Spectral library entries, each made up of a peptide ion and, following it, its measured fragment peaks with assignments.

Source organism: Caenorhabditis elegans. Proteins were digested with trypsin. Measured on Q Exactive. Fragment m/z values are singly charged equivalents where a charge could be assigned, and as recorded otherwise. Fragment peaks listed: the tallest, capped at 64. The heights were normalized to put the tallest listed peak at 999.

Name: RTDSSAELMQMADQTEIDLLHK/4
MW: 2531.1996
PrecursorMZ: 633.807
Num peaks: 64
147.112 140 y1
159.091 32
167.081 31
173.128 40
175.119 35
183.149 26
187.144 147
195.088 23
199.072 34
201.086 24
211.143 50
215.139 30
239.112 196
251.150 30
260.106 157
274.119 34
284.173 43 y2
299.137 22
300.642 22 b6-H2O^2+
307.143 279
322.147 23
324.230 23
340.159 22
367.126 64
385.131 56
385.178 39
420.176 25
420.227 172
451.267 23
458.267 21
470.225 22
522.271 68
533.310 40
540.284 23 y9-NH3^2+
547.243 43 b5
581.220 23
618.285 131 b6
624.822 24
625.369 52 y5
630.365 999
636.376 26
719.335 42 a7
738.450 67 y6
745.383 43
747.325 745 b7
757.425 68
797.358 39
806.363 108
821.421 177
823.418 28
836.898 26 y14^2+
841.421 29
860.412 378 b8
867.502 49 y7
868.491 24
885.352 37
968.543 53 y8
995.305 24
1211.607 24 y10
1266.581 125
1282.662 65 y11
1524.746 154 y13-NH3
2081.509 27
2347.154 28
Est. probability: 99%

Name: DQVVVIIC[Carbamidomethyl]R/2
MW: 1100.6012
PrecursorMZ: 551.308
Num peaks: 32
147.112 103
152.056 130
159.450 64
175.118 129 y1
217.133 64
219.849 82
239.094 79
244.092 999 b2
258.144 64
263.482 59
275.171 94
343.161 185 b3
357.221 59
386.485 63
408.201 101
423.175 70
461.252 65
532.290 133
536.733 65
541.806 66
561.316 88 y4
603.324 88
660.385 430 y5
687.353 73
704.372 77
718.353 966
720.904 128
759.452 551 y6
815.403 86
858.522 370 y7
995.324 77
1076.242 74
Est. probability: 99%

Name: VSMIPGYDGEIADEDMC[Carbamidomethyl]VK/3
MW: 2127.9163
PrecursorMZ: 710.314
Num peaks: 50
143.612 42
147.112 498 y1
155.081 76 internal PG
161.091 61
171.076 80
181.059 53
187.011 41
217.082 78
217.137 44
229.116 68
244.092 47
300.137 999 b3-H2O
302.099 73 internal DGE
310.176 562
318.146 306 b3
344.145 89
360.104 51 internal DED
403.236 137 a4
406.212 131 y3
425.202 104
431.232 58 b4
433.171 351 internal PGYD
439.226 45
441.911 48
518.222 74
537.247 130 y4
554.246 399
591.237 90
619.237 650 internal PGYDGE
636.034 55
652.275 57 y5
653.310 439
732.325 181
766.403 98
781.326 201 y6
881.429 569
896.352 768 y7
932.643 50
967.382 947 y8
972.400 83
991.464 86
992.450 241
993.831 92
1009.482 279
1049.460 116 b10
1080.457 126 y9
1434.518 57
1698.699 437 y15
2138.533 57
2146.794 71
Est. probability: 99%

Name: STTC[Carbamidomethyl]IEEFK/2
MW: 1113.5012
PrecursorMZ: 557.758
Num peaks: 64
143.081 396
145.060 264
147.112 520 y1
157.133 413
158.821 99
159.091 700
161.092 528 a2
162.087 195
171.076 216 b2-H2O
175.119 503
181.097 70
185.128 95
189.087 107 b2
193.097 452
198.087 79
204.081 77
214.053 72
215.047 101
225.098 138
232.074 328
246.125 110
246.155 261
248.682 109
262.085 176
272.124 77 b3-H2O
289.096 141
294.181 326 y2
323.148 69
324.153 125
324.569 66
391.744 70
410.176 81
442.033 79
442.272 79
447.719 205
476.244 142
496.230 82
513.317 489
541.349 95
552.267 179 y4
560.279 918
577.295 186
612.383 82
647.294 84
659.344 87
665.357 177 y5
666.303 122
678.341 198
684.301 94
688.324 126
691.377 207
727.444 185
807.392 132
825.385 388 y6
827.384 144
841.435 184
857.438 98
883.537 999
889.080 75
926.423 177 y7
927.446 127
954.513 210
1028.552 80
1337.753 190
Est. probability: 99%

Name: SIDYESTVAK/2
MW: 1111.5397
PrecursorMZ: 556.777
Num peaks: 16
147.113 83 y1
159.028 29
173.128 999 a2
175.119 57
201.123 131 b2
218.149 36 y2
253.432 27
272.170 40
311.134 92
317.218 57 y3
500.245 29
730.300 30
797.406 79 y7
912.430 239 y8
993.325 36
994.950 47
Est. probability: 99%